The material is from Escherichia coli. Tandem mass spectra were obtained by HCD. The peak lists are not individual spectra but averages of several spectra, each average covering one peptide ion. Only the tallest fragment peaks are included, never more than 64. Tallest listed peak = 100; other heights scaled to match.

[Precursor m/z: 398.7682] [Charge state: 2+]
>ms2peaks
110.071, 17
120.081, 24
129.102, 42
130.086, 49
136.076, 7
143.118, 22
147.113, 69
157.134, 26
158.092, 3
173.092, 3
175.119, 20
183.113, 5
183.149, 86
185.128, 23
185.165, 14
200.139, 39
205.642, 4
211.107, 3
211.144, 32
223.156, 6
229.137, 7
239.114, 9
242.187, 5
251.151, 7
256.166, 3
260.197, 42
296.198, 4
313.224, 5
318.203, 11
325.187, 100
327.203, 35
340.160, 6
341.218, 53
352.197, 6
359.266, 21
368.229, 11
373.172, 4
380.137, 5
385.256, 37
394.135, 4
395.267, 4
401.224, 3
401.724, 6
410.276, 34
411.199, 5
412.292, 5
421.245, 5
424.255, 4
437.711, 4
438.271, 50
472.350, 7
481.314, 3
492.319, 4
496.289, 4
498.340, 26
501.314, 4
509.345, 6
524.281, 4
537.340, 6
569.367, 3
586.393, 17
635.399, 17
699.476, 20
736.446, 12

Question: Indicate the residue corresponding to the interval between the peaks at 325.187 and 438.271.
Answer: The match is leucine or isoleucine (L/I): gap 113.084, residue mass 113.084.

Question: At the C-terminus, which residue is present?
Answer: Lysine, K.

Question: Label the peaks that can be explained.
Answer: 129.102 -> y1-H2O, 130.086 -> y1-NH3, 147.113 -> y1, 183.149 -> a2, 211.144 -> b2, 242.187 -> y2-H2O, 260.197 -> y2, 325.187 -> b3, 327.203 -> internal-NIV, 341.218 -> internal-LNI, 359.266 -> y3, 410.276 -> a4, 421.245 -> b4-NH3, 438.271 -> b4, 472.350 -> y4, 509.345 -> a5, 537.340 -> b5, 569.367 -> y5-NH3, 586.393 -> y5, 699.476 -> y6

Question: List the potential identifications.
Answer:
1. PLNIVIK (confidence 0.90)

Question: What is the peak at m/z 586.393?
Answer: m/z 586.393 = y5; the last 5 residues (NIVIK), charge 1+.

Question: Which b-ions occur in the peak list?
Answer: b2, b3, b4 and b5.

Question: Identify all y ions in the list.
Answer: y1, y2, y3, y4, y5 and y6.

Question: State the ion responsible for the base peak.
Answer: m/z 325.187 is labelled b3, which refers to the first 3 residues (PLN), charge 1+.